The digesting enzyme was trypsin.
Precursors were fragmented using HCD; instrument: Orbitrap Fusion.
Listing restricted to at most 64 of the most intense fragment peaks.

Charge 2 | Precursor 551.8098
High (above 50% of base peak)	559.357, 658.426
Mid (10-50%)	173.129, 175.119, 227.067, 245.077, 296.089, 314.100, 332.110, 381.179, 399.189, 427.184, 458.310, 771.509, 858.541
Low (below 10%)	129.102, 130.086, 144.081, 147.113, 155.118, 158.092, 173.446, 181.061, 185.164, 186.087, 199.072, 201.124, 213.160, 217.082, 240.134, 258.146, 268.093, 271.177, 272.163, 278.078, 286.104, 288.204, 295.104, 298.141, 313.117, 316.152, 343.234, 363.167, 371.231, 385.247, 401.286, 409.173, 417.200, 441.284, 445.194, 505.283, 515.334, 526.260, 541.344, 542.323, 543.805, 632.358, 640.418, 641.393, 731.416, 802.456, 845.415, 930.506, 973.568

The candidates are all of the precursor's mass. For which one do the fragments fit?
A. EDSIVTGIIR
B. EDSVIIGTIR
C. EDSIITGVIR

(A)
b and y ions matched to peaks: 12 for A, 8 for B and 9 for C.

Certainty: high, 99%
Annotation: 158.092 [y1-NH3]; 173.129 [int SI-CO]; 175.119 [y1]; 185.164 [int IV-CO]; 201.124 [int SI]; 213.160 [int IV]; 217.082 [a2]; 227.067 [b2-H2O]; 240.134 [int VTG-H2O]; 245.077 [b2]; 258.146 [int VTG]; 271.177 [y2-NH3]; 272.163 [int TGI]; 288.204 [y2]; 298.141 [int DSI-H2O]; 314.100 [b3-H2O]; 316.152 [int DSI]; 332.110 [b3]; 371.231 [int IVTG]; 385.247 [int TGII]; 401.286 [y3]; 417.200 [a4]; 427.184 [b4-H2O]; 441.284 [y4-NH3]; 445.194 [b4]; 458.310 [y4]; 541.344 [y5-H2O]; 559.357 [y5]; 640.418 [y6-H2O]; 641.393 [y6-NH3]; 658.426 [y6]; 771.509 [y7]; 858.541 [y8]; 973.568 [y9]